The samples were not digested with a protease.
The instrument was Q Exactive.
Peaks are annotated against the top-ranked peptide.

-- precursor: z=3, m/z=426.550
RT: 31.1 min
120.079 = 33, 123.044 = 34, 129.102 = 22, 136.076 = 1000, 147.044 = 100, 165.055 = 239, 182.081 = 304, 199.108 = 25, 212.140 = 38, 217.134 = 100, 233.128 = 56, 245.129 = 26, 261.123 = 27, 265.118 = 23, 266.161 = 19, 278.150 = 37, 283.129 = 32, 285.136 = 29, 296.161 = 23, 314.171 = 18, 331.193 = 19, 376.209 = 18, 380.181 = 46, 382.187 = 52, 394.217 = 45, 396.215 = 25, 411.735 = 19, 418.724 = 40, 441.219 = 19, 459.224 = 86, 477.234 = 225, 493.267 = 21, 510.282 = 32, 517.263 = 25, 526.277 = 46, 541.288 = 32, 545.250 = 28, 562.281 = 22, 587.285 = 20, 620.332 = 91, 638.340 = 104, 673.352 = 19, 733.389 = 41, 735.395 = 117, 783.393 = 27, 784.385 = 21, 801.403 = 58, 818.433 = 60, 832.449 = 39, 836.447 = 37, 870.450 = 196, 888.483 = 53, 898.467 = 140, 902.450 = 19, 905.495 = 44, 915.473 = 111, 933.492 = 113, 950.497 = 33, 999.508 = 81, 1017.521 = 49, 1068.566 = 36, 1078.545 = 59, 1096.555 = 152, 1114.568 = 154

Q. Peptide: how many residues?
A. It contains 10 residues.

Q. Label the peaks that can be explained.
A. 182.081 (y_1 +Y); 283.129 (y_2 +T); 380.181 (y_3 +P); 477.234 (y_4 +P); 733.389 (y_6 +KQ); 870.450 (y_7 +H); 1017.521 (y_8 +F); 1114.568 (y_9 +P); 261.123 (b_2 +YP); 545.250 (b_4 +FH); 673.352 (b_5 +K); 801.403 (b_6 +Q); 898.467 (b_7 +P); 1096.555 (b_9 +PT); 265.118 (y_2-H2O); 459.224 (y_4-H2O); 587.285 (y_5-H2O); 999.508 (y_8-H2O); 783.393 (b_6-H2O); 784.385 (b_6-NH3); 441.219 (b_7-NH3++); 1078.545 (b_9-H2O); 233.128 (a_2); 1068.566 (a_9); 199.108 (PT internal); 217.134 (PF-CO internal); 245.129 (PF internal); 266.161 (HK internal); 278.150 (PPT-H2O internal); 285.136 (FH internal); 296.161 (PPT internal); 382.187 (PFH internal); 394.217 (HKQ internal); 510.282 (PFHK internal); 541.288 (FHKQ internal); 638.340 (PFHKQ internal); 735.395 (PFHKQP internal); 120.079 (F immonium); 136.076 (Y immonium)

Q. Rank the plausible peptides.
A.
1) YPFHKQPPTY, 99%

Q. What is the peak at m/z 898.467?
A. It is b_7 at m/z 898.467: the first 7 residues (YPFHKQP), charge 1+.

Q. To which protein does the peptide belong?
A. Lipase maturation factor 2 (LMF2, Q9BU23), residues 547 to 556.